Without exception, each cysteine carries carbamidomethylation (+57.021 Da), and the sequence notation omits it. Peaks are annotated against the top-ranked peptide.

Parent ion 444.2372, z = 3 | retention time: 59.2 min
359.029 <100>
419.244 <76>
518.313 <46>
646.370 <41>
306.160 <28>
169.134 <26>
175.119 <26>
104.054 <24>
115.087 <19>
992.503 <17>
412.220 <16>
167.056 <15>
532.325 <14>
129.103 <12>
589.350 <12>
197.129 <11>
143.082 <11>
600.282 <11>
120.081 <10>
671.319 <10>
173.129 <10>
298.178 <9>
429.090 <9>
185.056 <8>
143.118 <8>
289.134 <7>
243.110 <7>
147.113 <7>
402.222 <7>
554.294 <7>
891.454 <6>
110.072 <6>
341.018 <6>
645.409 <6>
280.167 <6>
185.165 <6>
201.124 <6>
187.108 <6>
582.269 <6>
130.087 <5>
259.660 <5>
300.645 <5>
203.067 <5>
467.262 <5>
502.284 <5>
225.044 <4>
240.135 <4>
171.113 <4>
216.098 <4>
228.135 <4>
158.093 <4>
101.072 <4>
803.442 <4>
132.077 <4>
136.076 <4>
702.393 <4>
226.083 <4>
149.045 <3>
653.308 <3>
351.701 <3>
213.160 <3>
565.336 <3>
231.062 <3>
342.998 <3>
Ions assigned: y1 +R = 175.119, y2 +M = 306.160, y3 +L = 419.244, y4 +V = 518.313, y4(2+) = 259.660, y5 +A = 589.350, y6 +G = 646.370, y9 +GGM = 891.454, y10 +T = 992.503, b2 +AA = 143.082, b3 +P = 240.135, b7 = 554.294, y1-17 = 158.093, y2-17 = 289.134, y3-17 = 402.222, a2 = 115.087, int AV-28 = 143.118, int PV-28 = 169.134, int AV = 171.113, int VT-28 = 173.129, int VL-28 = 185.165, int PV = 197.129, int VT = 201.124, int VL = 213.160, int TGG = 216.098, int GAV = 228.135, int PVT-18 = 280.167, int PVT = 298.178, int PVTGG = 412.220, imm. M = 104.054
Candidate: AAPVTGGMGAVLMR
Estimated probability: 0.99
Lower-ranked matches: -
Molecular formula: C56H99N17O16S2; Mass error: +0.0 ppm; Bonds covered: 11 of 13; Protein: Protein SON (SON, P18583); Protein positions: 2301-2314; Protein's organism: Homo sapiens; Order not shown by the fragments: none

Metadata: Taxon: Homo sapiens. Protein cleavage by trypsin. Spectra were acquired by HCD fragmentation.